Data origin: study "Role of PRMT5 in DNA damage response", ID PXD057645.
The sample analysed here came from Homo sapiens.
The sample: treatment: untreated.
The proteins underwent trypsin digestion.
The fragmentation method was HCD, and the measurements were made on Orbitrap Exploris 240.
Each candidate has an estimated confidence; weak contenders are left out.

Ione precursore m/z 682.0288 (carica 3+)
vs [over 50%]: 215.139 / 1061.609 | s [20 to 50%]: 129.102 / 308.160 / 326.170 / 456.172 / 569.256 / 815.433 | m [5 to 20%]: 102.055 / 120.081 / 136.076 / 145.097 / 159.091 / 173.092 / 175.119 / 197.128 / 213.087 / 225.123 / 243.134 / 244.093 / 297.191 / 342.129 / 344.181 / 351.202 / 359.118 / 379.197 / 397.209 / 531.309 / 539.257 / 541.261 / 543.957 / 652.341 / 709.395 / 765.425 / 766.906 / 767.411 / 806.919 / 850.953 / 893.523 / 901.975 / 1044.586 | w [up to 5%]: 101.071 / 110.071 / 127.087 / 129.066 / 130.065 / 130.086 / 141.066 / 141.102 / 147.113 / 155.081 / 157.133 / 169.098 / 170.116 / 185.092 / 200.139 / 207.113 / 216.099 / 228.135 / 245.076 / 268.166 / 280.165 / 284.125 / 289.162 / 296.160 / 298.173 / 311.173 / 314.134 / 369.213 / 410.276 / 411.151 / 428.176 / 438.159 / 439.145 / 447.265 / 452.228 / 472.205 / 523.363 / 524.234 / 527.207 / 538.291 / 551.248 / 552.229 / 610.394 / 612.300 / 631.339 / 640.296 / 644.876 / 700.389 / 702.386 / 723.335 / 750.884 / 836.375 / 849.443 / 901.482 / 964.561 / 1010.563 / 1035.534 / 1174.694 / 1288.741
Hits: {"ELTAPDENIPAKILSYNR": "99%"}
Mods: none | Theoretical neutral mass: 2043.0637 Da | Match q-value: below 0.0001 | Taxon: Homo sapiens | Measured neutral mass: 2043.065 Da | Order not fixed by the main ion series: E1-L2
Fragment matches: 102.055: a1 | 136.076: Imm-Y | 141.102: internal AP-CO | 145.097: internal TA-CO | 155.081: internal TA-H2O | 169.098: internal AP | 173.092: internal TA | 175.119: y1 | 185.092: internal PD-CO | 200.139: internal AK | 213.087: internal PD | 215.139: a2 | 216.099: internal EN-CO | 225.123: b2-H2O | 228.135: internal NI | 243.134: b2 | 244.093: internal EN | 245.076: internal DE | 284.125: internal APD | 289.162: y2 | 297.191: internal PAK | 326.170: b3-H2O | 342.129: internal PDE | 344.181: b3 | 359.118: internal DEN | 397.209: b4-H2O | 410.276: internal IPAK | 447.265: y7(2+) | 452.228: y3 | 456.172: internal PDEN | 472.205: internal DENI | 523.363: internal PAKIL | 531.309: y9(2+) | 539.257: y4 | 569.256: internal PDENI | 610.394: internal PAKILS | 644.876: y11(2+) | 652.341: y5 | 700.389: y12-H2O(2+) | 709.395: y12(2+) | 765.425: y6 | 766.906: y13(2+) | 767.411: y13(2+) isotope | 806.919: y14-NH3(2+) | 815.433: y14(2+) | 850.953: y15(2+) | 893.523: y7 | 901.482: y16(2+) | 964.561: y8 | 1044.586: y9-NH3 | 1061.609: y9 | 1174.694: y10 | 1288.741: y11